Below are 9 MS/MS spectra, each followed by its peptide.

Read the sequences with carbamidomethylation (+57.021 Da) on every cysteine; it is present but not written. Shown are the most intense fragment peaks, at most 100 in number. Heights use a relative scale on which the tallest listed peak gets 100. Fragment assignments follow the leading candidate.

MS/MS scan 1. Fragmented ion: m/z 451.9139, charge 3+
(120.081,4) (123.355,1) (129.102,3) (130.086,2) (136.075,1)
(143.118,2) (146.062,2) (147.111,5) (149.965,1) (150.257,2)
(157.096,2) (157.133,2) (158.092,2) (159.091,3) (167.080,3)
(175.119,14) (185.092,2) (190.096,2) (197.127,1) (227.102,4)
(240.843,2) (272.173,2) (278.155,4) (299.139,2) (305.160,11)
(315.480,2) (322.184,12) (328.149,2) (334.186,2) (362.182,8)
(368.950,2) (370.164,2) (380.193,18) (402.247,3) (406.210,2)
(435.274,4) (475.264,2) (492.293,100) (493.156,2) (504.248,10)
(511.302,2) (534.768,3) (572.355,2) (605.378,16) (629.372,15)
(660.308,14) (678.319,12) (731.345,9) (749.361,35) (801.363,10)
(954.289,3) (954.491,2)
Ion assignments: 175.119 y1; 322.184 y2; 435.274 y3; 492.293 y4; 605.378 y5; 380.193 b3; 678.319 b6; 749.361 b7; 158.092 y1-NH3; 305.160 y2-NH3; 475.264 y4-NH3; 362.182 b3-H2O; 660.308 b6-H2O; 731.345 b7-H2O; 157.096 internal-PS-CO; 167.080 internal-PS-H2O; 185.092 internal-PS; 120.081 imm. F
Rank 1: ELHPSNALGIFR, high

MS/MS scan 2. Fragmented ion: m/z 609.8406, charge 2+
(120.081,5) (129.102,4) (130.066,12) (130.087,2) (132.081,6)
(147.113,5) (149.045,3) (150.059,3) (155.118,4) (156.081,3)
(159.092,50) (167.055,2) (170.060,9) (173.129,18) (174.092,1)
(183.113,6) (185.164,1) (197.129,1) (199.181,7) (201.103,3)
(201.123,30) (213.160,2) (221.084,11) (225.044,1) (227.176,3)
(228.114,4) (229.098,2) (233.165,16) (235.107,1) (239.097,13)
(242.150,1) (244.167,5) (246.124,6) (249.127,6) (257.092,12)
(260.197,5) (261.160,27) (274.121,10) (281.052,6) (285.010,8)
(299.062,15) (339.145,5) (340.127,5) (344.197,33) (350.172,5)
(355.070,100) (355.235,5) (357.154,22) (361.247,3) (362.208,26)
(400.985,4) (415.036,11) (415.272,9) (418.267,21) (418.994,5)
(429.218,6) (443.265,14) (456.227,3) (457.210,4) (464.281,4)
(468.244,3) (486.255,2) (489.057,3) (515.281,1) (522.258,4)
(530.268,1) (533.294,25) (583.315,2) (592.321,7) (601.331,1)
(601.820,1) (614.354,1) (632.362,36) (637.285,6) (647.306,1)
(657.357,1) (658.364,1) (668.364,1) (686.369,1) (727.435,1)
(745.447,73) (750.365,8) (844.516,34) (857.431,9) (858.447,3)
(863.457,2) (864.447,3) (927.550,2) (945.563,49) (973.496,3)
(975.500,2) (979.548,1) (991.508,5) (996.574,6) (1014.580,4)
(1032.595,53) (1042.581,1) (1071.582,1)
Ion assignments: 147.113 y1; 260.197 y2; 361.247 y3; 418.267 y4; 533.294 y5; 632.362 y6; 745.447 y7; 844.516 y8; 945.563 y9; 1032.595 y10; 274.121 b2; 129.102 y1-H2O; 130.087 y1-NH3; 515.281 y5-H2O; 614.354 y6-H2O; 727.435 y7-H2O; 927.550 y9-H2O; 464.281 y9-H2O++; 1014.580 y10-H2O; 357.154 b3-H2O; 456.227 b4-H2O; 246.124 a2; 601.331 precursor-NH3++; 173.129 internal-TV-CO; 183.113 internal-TV-H2O; 185.164 internal-VL-CO; 201.123 internal-TV; 213.160 internal-VL; 159.092 imm. W
Rank 1: WSTVLVDGTLK, high

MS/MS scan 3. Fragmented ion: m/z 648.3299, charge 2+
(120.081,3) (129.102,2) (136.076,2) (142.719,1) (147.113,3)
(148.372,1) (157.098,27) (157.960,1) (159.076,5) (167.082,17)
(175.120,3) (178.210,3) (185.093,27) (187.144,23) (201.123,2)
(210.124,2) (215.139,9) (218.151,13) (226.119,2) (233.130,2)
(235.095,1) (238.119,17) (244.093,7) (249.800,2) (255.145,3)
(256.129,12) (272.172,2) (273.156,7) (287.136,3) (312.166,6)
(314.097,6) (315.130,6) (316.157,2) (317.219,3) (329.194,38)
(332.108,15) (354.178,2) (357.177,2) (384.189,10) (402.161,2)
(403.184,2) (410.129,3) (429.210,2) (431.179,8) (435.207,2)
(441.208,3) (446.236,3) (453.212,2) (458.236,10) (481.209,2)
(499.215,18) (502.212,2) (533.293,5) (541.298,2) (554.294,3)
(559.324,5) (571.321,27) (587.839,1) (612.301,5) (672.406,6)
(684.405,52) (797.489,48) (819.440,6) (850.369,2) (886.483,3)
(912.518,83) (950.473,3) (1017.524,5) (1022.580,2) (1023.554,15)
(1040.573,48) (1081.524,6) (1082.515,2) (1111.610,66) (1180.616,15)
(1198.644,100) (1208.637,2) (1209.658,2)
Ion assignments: 147.113 y1; 218.151 y2; 446.236 y4; 559.324 y5; 672.406 y6; 819.440 y7; 950.473 y8; 1081.524 y9; 215.139 b2; 129.102 y1-H2O; 201.123 y2-NH3; 429.210 y4-NH3; 886.483 y8-CH4SO; 1017.524 y9-CH4SO; 187.144 a2
Rank 1: TIMMM[Oxidation]IINNAK, fairly high

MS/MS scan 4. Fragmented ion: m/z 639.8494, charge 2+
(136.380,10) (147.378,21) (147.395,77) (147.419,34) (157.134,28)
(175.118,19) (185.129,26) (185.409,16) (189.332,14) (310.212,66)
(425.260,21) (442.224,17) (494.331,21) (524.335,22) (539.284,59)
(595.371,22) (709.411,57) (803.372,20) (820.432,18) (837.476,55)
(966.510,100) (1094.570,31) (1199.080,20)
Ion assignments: 175.118 y1; 425.260 y3; 524.335 y4; 595.371 y5; 709.411 y6; 837.476 y7; 966.510 y8; 1094.570 y9; 185.129 b2; 442.224 b4; 820.432 y7-NH3; 539.284 y9-NH3++; 157.134 a2
Rank 1: ALQEQNAVLHR, high

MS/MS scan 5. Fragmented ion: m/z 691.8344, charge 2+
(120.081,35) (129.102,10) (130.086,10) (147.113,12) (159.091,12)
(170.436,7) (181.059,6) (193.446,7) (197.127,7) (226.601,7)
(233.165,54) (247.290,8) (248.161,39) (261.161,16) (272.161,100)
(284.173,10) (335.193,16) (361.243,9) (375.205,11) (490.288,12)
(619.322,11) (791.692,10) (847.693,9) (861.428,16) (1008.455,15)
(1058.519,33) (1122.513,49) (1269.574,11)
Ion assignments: 147.113 y1; 248.161 y2; 361.243 y3; 490.288 y4; 619.322 y5; 861.428 y7; 1008.455 y8; 1122.513 y9; 1269.574 y10; 261.161 b2; 375.205 b3; 129.102 y1-H2O; 130.086 y1-NH3; 233.165 a2; 120.081 imm. F
Rank 1: IFNM[Oxidation]NQEELTK, high

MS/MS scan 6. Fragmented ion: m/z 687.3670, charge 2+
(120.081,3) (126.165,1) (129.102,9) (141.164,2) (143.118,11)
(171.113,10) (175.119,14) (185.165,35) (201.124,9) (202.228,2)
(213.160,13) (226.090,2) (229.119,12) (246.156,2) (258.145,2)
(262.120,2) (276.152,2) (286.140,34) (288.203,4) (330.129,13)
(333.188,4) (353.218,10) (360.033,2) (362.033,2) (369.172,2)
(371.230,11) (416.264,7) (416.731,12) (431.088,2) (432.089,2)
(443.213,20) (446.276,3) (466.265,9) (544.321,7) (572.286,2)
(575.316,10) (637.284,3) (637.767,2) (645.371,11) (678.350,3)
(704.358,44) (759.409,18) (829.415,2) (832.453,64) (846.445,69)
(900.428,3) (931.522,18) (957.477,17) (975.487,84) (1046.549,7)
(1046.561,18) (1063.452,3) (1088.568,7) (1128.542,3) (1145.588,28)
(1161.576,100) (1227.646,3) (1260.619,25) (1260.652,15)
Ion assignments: 175.119 y1; 246.156 y2; 333.188 y3; 446.276 y4; 575.316 y5; 704.358 y6; 832.453 y7; 416.731 y7++; 931.522 y8; 466.265 y8++; 1046.549 y9; 1161.576 y10; 1260.652 y11; 213.160 b2; 443.213 b4; 572.286 y10-H2O++; 185.165 a2; 201.124 internal-IS; 258.145 internal-KE; 330.129 internal-VDD
Rank 1: LVDDVKEEISAR, high

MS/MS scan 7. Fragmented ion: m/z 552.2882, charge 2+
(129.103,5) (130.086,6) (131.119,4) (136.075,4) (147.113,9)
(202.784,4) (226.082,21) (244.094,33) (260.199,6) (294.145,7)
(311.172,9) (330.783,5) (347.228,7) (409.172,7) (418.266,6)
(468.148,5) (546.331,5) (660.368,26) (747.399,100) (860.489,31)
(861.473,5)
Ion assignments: 147.113 y1; 260.199 y2; 347.228 y3; 418.266 y4; 546.331 y5; 660.368 y6; 747.399 y7; 860.489 y8; 244.094 b2; 129.103 y1-H2O; 130.086 y1-NH3; 226.082 b2-H2O
Rank 1: ENISNQASIK, high

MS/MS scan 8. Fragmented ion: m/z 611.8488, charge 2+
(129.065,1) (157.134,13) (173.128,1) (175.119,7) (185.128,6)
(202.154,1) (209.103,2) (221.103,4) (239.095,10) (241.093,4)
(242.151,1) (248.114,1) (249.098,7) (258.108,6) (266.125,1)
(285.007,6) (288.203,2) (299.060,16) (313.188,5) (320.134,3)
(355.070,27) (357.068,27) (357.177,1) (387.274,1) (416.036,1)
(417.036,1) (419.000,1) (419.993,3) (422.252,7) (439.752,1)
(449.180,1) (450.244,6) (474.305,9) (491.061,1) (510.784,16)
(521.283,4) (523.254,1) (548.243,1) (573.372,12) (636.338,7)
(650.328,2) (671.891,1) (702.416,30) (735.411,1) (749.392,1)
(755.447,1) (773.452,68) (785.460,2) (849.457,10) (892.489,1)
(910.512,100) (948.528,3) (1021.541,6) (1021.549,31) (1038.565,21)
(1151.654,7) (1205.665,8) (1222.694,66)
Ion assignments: 175.119 y1; 288.203 y2; 387.274 y3; 474.305 y4; 573.372 y5; 702.416 y6; 773.452 y7; 910.512 y8; 1038.565 y9; 1151.654 y10; 185.128 b2; 313.188 b3; 450.244 b4; 521.283 b5; 650.328 b6; 749.392 b7; 755.447 y7-H2O; 892.489 y8-H2O; 1021.541 y9-NH3; 510.784 y9-H2O++; 157.134 a2; 422.252 a4; 1222.694 precursor; 209.103 internal-HA; 242.151 internal-LQ; 266.125 internal-QH
Rank 1: ALQHAEVSVIR, high

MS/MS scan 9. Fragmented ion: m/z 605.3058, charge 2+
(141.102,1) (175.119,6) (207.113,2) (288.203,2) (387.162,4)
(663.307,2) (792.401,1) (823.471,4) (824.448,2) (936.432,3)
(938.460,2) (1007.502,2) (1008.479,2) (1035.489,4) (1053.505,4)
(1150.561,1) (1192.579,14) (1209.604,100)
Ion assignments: 175.119 y1; 938.460 y7; 1053.505 y8; 387.162 b3; 663.307 b5; 936.432 b7; 1035.489 b8; 1007.502 a8; 1209.604 precursor
Rank 1: RDDYICLVR, high

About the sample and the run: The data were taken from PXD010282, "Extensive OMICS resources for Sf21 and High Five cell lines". Species in the dataset: Spodoptera frugiperda and Trichoplusia ni. Proteolysis was carried out with trypsin. Where isotope peaks gave a fragment's charge, it was converted to its singly charged m/z.